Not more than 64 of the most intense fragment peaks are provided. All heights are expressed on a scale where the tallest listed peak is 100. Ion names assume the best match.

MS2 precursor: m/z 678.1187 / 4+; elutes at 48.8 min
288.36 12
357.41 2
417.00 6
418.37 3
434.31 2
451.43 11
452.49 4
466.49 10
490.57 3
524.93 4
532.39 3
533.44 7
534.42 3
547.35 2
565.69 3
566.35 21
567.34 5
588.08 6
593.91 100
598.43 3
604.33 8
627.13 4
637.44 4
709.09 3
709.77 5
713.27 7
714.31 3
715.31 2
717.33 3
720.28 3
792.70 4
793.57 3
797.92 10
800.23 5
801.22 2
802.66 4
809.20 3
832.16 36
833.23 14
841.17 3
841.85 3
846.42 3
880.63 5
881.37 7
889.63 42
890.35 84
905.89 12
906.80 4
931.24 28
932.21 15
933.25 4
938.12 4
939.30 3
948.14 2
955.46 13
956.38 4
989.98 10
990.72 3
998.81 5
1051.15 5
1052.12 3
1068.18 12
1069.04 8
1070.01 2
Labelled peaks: 451.43 y1 +K(itraq8) | 566.35 y2 +D | 713.27 y3 +F | 797.92 y11++ | 890.35 y13++ +PS | 593.91 y13+++ | 533.44 b2 +(itraq8)-EV | 604.33 b3 +A | 717.33 b4 +L | 466.49 b6++ +DV | 905.89 b14++ | 955.46 b15++ +V | 989.98 b16-H2O++ | 452.49 y1 M+1 | 534.42 b2 M+1 | 567.34 y2 M+1 | 714.31 y3 M+1
Match: (itraq8)-EVALDVPSPDRTPEVSFDK(itraq8) [secure]
PTMs: an iTRAQ 8-plex tag on the N-terminus and an iTRAQ 8-plex tag on K19; Chemical formula: C106[13C]14H193N29[15N]2O39; Theoretical neutral mass: 2708.4482 Da; Precursor error: -0.9 ppm; Cleavages seen: 10 of 18; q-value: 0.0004; Protein match: Complex I intermediate-associated protein 30, mitochondrial (Ndufaf1, A6HPG9); Residues: 67-85; Neutral mass: 2708.446 Da; Order taken from the database: E1-V2, D5-V6, P7-S8, P9-E14

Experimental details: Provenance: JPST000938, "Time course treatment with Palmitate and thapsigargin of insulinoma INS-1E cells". The analysed material came from Rattus rattus. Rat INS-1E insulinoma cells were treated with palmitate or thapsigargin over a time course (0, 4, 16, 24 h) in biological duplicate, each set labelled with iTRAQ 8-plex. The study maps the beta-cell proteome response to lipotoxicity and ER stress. Sample details: material: INS-1E insulinoma cells; strain: INS-1E. The sample was digested using trypsin. These are CID spectra acquired on LTQ Orbitrap Velos. MS2 resolution: low (0.5 m/z tolerance).